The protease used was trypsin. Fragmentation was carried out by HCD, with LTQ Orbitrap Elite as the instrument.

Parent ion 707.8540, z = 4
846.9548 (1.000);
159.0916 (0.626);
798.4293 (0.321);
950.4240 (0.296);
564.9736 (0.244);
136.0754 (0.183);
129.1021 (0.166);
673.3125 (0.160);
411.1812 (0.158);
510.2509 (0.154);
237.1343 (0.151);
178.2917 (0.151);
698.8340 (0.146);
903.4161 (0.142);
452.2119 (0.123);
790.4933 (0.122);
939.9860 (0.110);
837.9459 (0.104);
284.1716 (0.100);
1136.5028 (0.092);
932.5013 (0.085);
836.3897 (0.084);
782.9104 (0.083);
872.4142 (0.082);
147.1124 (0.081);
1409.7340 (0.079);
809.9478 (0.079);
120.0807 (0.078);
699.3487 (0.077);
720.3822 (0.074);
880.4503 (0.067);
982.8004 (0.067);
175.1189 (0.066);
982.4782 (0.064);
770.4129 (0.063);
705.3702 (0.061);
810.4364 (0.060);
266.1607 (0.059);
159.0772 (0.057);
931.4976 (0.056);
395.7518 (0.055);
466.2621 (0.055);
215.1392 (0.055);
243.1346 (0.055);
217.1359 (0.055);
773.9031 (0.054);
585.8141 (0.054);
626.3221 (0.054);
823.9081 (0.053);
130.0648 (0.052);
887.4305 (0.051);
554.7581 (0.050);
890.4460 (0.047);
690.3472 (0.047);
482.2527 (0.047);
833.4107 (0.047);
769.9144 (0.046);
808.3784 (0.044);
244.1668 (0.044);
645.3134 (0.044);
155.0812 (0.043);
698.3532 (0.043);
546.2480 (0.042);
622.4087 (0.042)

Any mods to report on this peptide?
Yes, the peptide carries carbamidomethylation on C2 and carbamidomethylation on C18.

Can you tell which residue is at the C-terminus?
That is lysine (K).

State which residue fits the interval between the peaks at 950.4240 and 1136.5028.
The distance between the peaks is 186.0788, which fits the residue mass of tryptophan (W), 186.0793.

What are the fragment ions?
y1 = 147.1124 | y2 = 284.1716 | y7 = 903.4161 | y7++ = 452.2119 | y12++ = 720.3822 | y13++ = 769.9144 | y14++ = 798.4293 | y15++ = 846.9548 | y15+++ = 564.9736 | y16++ = 939.9860 | b3 = 411.1812 | b4 = 510.2509 | b5 = 673.3125 | b7 = 950.4240 | b8 = 1136.5028 | y1-H2O = 129.1021 | y2-H2O = 266.1607 | a4 = 482.2527 | int(PG) = 155.0812 | int(HV) = 237.1343 | int(PGVIRV) = 622.4087 | immonium Y = 136.0754 | immonium W = 159.0916 | y13++ isotope = 770.4129

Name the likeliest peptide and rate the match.
LC(cam)HVYYNWPGVIRVPAPC(cam)QYAHK
Conf.: 99%

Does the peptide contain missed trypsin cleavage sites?
Missed sites: 1, after R13.

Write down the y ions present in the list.
y1, y2, y7, y12, y13, y14, y15 and y16.

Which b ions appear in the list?
b3, b4, b5, b7 and b8.